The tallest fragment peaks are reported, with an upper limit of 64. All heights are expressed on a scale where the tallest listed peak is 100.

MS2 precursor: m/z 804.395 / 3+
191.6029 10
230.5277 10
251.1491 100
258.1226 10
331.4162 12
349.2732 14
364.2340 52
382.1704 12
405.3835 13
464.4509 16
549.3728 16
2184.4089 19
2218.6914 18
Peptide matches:
- LHIPIAGIVENMGSFVC[Carbamidomethyl]EHC[Carbamidomethyl]K (toss-up, 60%)
Neutral mass: 2410.163 Da
What each peak is:
251.1491,b2
364.2340,b3

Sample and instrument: Sample details: organism: Helicobacter pylori. Cleaved with trypsin.